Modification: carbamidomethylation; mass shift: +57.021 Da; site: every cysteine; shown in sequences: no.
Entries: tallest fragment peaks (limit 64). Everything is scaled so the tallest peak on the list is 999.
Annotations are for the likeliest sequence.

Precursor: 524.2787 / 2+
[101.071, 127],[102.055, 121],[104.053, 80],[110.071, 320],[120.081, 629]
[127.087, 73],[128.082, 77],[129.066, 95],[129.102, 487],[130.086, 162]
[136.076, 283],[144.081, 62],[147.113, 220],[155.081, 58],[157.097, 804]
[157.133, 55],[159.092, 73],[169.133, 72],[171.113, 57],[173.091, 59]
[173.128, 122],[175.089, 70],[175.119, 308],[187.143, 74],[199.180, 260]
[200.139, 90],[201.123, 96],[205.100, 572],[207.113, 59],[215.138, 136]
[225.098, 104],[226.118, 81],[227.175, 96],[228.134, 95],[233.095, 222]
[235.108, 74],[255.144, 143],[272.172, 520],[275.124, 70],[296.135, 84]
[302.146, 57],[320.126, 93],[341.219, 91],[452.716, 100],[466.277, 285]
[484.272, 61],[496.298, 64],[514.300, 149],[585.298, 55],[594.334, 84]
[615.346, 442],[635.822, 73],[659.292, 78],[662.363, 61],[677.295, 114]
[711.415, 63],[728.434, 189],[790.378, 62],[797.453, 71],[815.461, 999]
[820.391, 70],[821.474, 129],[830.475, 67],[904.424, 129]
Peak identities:
  815.461 y7
  205.100 a2
  272.172 y2
  615.346 y5
  175.119 y1
  233.095 b2
  728.434 y6
  514.300 y4
  255.144 y2-NH3
  102.055 immonium E
  320.126 b3
  104.053 immonium M
  797.453 y7-H2O
Best hit: TMSLTIEPR (confidence 0.99)
Mods: none
Molecular formula: C44H78N12O15S
Calculated mass: 1046.5430 Da
Mass error: -0.2 ppm
Intensity explained: 36%
From protein: CUB domain-containing protein 1 (Cdcp1, Q5U462)
Protein positions: 354-362
Observed mass: 1046.543 Da
Order taken from the database: T1-M2, I6-E7

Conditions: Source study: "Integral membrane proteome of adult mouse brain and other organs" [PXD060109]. Species: Mus musculus. The sample: genotype: wild type; material: intestine; extract: integral membrane fraction (carbonate-extracted); time: adult. Protease used: trypsin.